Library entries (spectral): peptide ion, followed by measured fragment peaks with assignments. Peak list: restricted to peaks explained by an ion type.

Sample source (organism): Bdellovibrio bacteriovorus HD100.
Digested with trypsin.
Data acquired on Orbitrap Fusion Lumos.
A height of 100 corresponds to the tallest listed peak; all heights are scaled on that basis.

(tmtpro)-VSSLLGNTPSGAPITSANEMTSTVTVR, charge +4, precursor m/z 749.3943
172.071;6 [internal GN], 175.119;15 [y1], 183.149;12 [internal PI-CO], 211.143;5 [internal PI], 216.097;13 [internal NT], 224.103;6 [internal PSG-H2O], 242.113;18 [internal PSG], 244.092;7 [internal NE], 273.119;13 [internal GNT], 274.187;7 [y2],
285.156;16 [internal LGN], 294.181;9 [internal PIT-H2O], 312.191;14 [internal PIT], 313.149;20 [internal NTP], 375.234;23 [y3], 386.203;6 [internal LGNT], 404.282;16 [b1], 410.204;5 [internal PSGAP], 474.301;13 [y4], 491.314;5 [b2],
523.282;11 [internal PSGAPI], 560.336;15 [b3-H2O], 575.349;19 [y5], 578.346;37 [b3], 662.382;37 [y6], 673.418;12 [b4-H2O], 691.431;100 [b4], 763.430;75 [y7], 776.520;5 [a5], 803.908;7 [y15^2],
804.513;52 [b5], 861.534;40 [b6], 894.469;49 [y8], 975.578;26 [b7], 1023.513;20 [y9], 1076.625;18 [b8], 1120.531;5 [y10-NH3], 1137.554;29 [y10], 1208.586;11 [y11], 1295.623;13 [y12],
1396.666;21 [y13], 1606.804;17 [y15]
Estimated confidence: 90%

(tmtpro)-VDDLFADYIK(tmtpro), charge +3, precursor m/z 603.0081
120.081;40 [F immonium], 136.075;28 [Y immonium], 305.214;4 [tag ion], 334.139;8 [internal FAD], 376.288;2 [a1], 404.283;7 [b1], 451.319;81 [y1], 519.307;6 [b2], 564.403;49 [y2], 634.335;69 [b3],
719.429;6 [a4], 727.467;11 [y3], 747.419;100 [b4], 842.490;11 [y4], 866.494;5 [a5], 894.489;17 [b5], 913.537;5 [y5], 965.526;4 [b6], 1080.550;33 [b7]
Estimated confidence: 99%

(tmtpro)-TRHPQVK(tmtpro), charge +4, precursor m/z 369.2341
110.071;61 [H immonium], 281.685;38 [b2^2], 305.215;100 [tag ion], 350.215;62 [b3^2], 363.177;15 [internal HPQ], 398.740;14 [b4^2], 451.320;77 [y1], 462.771;24 [b5^2], 503.789;5 [b6-NH3^2], 550.390;29 [y2],
562.362;28 [b2], 661.419;15 [y3-NH3], 678.445;5 [y3]
Estimated confidence: 99%